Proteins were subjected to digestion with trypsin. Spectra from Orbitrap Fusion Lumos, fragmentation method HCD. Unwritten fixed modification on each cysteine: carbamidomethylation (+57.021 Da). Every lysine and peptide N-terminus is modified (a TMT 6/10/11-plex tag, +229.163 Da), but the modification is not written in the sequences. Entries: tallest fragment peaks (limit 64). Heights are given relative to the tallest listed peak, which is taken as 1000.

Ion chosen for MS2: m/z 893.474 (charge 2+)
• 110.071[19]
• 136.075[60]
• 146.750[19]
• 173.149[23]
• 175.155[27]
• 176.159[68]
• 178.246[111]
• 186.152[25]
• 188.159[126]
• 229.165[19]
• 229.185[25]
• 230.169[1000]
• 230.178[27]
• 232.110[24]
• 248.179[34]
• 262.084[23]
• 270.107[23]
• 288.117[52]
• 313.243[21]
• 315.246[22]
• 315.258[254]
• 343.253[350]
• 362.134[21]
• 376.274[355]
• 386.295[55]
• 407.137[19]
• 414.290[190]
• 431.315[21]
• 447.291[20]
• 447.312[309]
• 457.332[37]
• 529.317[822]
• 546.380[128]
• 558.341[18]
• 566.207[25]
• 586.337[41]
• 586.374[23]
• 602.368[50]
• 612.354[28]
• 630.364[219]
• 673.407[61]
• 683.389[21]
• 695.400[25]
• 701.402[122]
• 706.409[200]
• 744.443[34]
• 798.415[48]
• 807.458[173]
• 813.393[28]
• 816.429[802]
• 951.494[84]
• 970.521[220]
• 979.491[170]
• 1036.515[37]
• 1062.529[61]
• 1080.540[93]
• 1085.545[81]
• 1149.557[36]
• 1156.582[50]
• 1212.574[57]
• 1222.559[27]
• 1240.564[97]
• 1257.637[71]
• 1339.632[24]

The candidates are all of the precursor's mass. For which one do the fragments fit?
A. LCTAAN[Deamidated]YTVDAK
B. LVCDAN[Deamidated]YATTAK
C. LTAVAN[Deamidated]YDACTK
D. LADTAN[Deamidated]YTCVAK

Option D. Ion types: b and y; matched: 4 for A, 5 for B, 3 for C and 19 for D.

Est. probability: 0.99
Matched peaks: [(376.274, "y1 +K"), (447.312, "y2 +A"), (546.380, "y3 +V"), (706.409, "y4 +C"), (807.458, "y5 +T"), (970.521, "y6 +Y"), (1085.545, "y7 +N[Deamidated]"), (1156.582, "y8 +A"), (1257.637, "y9 +T"), (343.253, "b1 +L"), (414.290, "b2 +A"), (529.317, "b3 +D"), (630.364, "b4 +T"), (701.402, "b5 +A"), (816.429, "b6 +N[Deamidated]"), (979.491, "b7 +Y"), (1080.540, "b8 +T"), (1240.564, "b9 +C"), (1339.632, "b10 +V"), (612.354, "b4-H2O"), (683.389, "b5-H2O"), (798.415, "b6-H2O"), (1062.529, "b8-H2O"), (1222.559, "b9-H2O"), (315.258, "a1"), (386.295, "a2"), (602.368, "a4"), (673.407, "a5"), (951.494, "a7"), (1212.574, "a9"), (262.084, "TC internal"), (270.107, "ADT-H2O internal"), (288.117, "ADT internal"), (136.075, "imm Y"), (230.169, "intact tag")]